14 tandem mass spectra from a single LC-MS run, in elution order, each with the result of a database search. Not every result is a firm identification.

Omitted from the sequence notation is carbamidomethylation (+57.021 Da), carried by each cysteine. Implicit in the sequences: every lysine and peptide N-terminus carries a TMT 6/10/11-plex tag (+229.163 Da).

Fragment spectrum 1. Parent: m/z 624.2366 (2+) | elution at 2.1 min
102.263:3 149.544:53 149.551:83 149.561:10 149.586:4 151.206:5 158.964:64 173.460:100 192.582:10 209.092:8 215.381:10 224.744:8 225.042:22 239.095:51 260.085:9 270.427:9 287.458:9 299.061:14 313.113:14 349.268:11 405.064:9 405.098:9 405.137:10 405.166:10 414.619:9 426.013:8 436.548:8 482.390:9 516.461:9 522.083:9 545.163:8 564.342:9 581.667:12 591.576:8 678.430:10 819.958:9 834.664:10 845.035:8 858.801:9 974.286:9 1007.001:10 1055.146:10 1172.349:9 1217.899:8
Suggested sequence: no reliable match

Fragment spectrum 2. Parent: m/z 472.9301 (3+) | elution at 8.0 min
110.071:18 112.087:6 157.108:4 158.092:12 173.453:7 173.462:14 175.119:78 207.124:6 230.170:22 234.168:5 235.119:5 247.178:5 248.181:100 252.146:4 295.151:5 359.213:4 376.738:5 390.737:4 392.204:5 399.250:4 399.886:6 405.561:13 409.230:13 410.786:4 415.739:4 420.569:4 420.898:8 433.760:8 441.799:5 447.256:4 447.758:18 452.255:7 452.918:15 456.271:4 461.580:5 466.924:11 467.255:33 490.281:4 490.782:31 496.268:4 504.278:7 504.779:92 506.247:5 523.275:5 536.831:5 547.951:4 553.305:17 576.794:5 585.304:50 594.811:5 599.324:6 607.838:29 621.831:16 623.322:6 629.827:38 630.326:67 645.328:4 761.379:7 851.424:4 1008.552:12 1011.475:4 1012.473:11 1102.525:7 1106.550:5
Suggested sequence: no reliable match

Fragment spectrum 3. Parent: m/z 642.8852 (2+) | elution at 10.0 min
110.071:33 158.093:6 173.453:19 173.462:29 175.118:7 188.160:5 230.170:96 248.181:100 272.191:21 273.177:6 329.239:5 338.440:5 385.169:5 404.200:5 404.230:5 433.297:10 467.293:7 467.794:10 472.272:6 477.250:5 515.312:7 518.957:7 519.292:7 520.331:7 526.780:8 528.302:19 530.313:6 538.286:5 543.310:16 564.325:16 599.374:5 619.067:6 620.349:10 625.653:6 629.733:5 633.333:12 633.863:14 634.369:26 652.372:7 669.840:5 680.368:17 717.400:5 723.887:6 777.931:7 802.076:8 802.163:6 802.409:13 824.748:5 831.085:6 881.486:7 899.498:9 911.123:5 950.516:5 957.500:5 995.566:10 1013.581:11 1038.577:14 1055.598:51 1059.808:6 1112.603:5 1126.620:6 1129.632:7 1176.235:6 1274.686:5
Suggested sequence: not identified

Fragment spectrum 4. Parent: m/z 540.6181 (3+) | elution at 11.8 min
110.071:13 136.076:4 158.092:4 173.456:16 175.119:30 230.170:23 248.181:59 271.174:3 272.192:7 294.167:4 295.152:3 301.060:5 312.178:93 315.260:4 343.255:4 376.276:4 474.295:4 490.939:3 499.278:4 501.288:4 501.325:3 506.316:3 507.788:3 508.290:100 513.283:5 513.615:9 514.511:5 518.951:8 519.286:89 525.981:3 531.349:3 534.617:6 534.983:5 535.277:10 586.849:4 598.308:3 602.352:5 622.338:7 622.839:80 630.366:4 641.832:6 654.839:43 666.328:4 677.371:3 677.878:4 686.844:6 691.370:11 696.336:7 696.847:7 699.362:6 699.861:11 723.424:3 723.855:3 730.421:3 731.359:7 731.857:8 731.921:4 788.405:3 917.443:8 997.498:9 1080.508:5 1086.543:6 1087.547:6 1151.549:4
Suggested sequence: unassigned

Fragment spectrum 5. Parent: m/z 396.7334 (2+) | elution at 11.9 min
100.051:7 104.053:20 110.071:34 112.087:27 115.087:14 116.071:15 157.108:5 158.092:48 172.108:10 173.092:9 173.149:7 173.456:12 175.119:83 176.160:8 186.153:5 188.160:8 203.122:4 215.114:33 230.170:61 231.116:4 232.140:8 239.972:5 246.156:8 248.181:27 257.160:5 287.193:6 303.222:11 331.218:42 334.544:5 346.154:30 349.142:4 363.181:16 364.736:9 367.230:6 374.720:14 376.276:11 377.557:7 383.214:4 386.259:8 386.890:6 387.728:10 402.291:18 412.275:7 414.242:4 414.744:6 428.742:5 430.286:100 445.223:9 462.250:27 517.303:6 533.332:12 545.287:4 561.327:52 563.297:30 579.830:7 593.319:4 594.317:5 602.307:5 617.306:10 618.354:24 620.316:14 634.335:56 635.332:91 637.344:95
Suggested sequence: none found

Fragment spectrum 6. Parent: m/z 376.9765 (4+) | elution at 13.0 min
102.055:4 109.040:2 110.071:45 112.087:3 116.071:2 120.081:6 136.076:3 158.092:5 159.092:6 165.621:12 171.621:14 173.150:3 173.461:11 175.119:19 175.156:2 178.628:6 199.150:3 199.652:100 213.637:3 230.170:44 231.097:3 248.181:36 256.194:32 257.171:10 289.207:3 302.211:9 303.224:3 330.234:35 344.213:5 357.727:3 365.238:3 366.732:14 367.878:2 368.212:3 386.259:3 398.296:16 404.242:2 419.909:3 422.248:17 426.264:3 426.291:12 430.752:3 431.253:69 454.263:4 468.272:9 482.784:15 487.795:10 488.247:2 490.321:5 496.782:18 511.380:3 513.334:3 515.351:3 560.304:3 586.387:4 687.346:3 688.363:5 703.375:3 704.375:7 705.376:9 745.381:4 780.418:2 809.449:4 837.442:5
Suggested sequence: unknown

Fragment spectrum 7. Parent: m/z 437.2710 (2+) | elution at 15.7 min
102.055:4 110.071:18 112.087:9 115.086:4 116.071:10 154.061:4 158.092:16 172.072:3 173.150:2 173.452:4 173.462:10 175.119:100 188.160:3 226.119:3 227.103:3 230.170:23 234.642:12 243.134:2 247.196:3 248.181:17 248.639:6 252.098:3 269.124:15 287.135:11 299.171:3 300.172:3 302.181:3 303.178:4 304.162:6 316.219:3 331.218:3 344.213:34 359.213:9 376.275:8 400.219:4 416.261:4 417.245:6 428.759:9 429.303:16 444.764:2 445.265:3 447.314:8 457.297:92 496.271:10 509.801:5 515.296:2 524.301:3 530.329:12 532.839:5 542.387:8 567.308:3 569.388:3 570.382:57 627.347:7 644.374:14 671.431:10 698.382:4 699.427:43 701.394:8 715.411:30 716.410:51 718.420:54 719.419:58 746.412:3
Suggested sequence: not identified

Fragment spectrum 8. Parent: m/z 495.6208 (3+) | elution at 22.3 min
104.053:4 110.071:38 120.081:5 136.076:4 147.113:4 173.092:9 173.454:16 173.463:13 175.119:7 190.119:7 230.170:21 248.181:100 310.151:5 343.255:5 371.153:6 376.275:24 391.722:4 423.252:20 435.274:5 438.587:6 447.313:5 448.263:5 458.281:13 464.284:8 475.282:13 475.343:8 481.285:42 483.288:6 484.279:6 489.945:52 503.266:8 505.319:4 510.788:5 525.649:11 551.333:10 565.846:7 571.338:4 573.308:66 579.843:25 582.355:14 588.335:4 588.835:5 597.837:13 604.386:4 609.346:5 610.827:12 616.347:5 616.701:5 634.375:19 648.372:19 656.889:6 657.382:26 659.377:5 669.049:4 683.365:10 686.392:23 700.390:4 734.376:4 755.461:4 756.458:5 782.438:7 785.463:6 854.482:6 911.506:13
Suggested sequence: not identified

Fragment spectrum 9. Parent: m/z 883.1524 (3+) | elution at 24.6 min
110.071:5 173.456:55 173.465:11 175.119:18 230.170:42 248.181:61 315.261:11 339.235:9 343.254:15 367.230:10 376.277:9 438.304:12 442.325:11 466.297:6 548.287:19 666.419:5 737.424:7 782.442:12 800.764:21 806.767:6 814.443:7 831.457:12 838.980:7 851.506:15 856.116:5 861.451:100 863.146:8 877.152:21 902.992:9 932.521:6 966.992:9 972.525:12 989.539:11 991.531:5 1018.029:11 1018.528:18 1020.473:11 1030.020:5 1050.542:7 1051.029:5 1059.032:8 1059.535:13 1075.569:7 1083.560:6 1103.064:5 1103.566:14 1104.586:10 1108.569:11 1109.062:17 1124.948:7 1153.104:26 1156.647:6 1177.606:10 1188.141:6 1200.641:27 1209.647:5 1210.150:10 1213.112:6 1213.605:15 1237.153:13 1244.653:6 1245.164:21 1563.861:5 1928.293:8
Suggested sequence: no peptide assigned

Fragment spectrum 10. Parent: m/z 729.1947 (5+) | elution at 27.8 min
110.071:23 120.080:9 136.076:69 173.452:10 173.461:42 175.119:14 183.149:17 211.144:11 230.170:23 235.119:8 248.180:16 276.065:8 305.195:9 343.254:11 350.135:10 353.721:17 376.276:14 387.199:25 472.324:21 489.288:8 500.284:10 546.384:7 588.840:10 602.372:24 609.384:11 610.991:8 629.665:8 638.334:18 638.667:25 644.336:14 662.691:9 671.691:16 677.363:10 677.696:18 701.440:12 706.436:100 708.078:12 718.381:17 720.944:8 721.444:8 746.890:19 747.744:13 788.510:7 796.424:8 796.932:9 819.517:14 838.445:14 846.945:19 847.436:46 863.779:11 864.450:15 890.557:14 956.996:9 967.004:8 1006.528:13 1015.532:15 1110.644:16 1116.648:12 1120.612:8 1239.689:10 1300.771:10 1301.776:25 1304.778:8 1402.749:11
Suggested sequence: no peptide assigned

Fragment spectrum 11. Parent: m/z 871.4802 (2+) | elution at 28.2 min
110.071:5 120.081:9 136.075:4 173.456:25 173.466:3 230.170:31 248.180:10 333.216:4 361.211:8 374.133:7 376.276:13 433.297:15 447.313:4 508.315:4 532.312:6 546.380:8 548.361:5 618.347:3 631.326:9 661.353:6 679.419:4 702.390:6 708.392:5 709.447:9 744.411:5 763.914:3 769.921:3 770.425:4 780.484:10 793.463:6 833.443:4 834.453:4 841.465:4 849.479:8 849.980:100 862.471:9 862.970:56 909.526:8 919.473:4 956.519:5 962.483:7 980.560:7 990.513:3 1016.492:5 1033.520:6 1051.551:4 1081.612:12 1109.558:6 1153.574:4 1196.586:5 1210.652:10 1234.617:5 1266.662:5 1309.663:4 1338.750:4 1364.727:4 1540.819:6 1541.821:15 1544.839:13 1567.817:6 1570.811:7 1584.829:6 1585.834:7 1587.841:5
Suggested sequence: unassigned

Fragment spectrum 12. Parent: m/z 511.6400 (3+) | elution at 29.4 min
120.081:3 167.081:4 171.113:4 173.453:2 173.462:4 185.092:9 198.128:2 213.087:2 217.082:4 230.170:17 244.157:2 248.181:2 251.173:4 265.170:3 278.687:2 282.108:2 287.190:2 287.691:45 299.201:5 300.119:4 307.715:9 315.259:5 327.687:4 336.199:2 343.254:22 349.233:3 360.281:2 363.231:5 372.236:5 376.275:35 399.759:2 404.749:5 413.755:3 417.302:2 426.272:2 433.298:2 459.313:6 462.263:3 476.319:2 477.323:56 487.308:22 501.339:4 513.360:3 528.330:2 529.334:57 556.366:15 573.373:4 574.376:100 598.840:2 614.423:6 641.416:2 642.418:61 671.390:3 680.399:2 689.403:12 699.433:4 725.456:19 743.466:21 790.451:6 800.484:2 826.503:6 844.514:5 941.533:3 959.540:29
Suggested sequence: LWLTTDPTK, very strong, 99%
Calculated mass: 1531.9016 Da
Backbone bonds with an ion: 8 of 8
Peak assignments:
- 574.376: y3+
- 642.418: b3+
- 529.334: b2+
- 477.323: y2+
- 287.691: y3++
- 376.275: y1+
- 959.540: b6+
- 343.254: b1+
- 743.466: b4+
- 725.456: b4-H2O+
- 230.170: intact tag
- 556.366: y3-H2O+
- 689.403: y4+
- 185.092: DP-CO internal
- 459.313: y2-H2O+
- 826.503: b5-H2O+
- 614.423: a3+
- 790.451: y5+
- 844.514: b5+
- 315.259: a1+
- 501.339: a2+
- 217.082: TD internal
- 941.533: b6-H2O+
- 671.390: y4-H2O+
- 278.687: y3-H2O++
- 336.199: y4-H2O++
- 213.087: DP internal

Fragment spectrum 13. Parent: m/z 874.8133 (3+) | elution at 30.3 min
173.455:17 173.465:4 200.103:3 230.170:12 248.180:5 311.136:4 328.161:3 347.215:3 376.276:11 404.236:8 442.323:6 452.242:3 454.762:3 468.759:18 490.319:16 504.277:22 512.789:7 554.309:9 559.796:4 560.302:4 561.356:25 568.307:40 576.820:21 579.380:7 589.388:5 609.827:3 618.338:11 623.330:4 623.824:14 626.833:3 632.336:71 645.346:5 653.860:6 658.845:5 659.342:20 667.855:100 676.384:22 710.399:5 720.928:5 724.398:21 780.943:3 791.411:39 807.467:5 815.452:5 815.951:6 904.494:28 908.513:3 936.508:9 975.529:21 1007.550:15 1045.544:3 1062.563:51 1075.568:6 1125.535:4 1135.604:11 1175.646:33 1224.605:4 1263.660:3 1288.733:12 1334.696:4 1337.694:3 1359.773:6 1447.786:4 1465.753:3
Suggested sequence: LVHNNEAQQAIISALDDANK, very strong, 99%
Calculated mass: 2621.4179 Da
Backbone bonds with an ion: 18 of 19
Peak assignments:
- 667.855: b10++
- 632.336: b9++
- 1062.563: y8+
- 568.307: b8++
- 791.411: y5+
- 1175.646: y9+
- 904.494: y6+
- 561.356: y3+
- 504.277: b7++
- 676.384: y4+
- 724.398: b11++
- 975.529: y7+
- 659.342: b10-NH3++
- 468.759: b6++
- 490.319: y2+
- 1007.550: b7+
- 623.824: b9-NH3++
- 1288.733: y10+
- 230.170: intact tag
- 1135.604: b8+
- 376.276: y1+
- 936.508: b6+
- 404.236: b5++
- 579.380: b3+
- 815.951: b13-H2O++ isotope
- 442.323: b2+
- 1359.773: y11+
- 658.845: b10-H2O++
- 807.467: b5+
- 815.452: b13-H2O++
- 1447.786: b11+
- 623.330: b9-H2O++
- 560.302: b8-NH3++ isotope
- 1334.696: b10+
- 559.796: b8-NH3++
- 328.161: AQQ internal
- 1263.660: b9+
- 1045.544: y8-NH3+
- 200.103: AQ internal
- 780.943: b12++
- 908.513: a6+
- 347.215: b4++

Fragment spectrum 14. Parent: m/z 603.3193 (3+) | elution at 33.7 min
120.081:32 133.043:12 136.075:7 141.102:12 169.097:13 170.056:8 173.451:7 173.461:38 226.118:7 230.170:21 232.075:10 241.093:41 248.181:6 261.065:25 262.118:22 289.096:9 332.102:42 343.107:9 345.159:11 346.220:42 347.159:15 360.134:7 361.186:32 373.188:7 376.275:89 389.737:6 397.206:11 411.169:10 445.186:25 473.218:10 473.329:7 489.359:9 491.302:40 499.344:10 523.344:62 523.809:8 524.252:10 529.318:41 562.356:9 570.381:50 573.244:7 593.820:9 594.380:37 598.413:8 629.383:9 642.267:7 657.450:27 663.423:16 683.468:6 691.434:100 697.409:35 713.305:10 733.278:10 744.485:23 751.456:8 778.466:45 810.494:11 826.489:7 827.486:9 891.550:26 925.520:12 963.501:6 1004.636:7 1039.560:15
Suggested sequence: unassigned

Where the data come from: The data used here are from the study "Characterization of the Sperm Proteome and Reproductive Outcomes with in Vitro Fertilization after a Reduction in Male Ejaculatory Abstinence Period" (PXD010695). Derived from Homo sapiens. Experimental condition: material: sperm from semen; clinical group: normal. Digest: trypsin. Instrument: Orbitrap Fusion, HCD.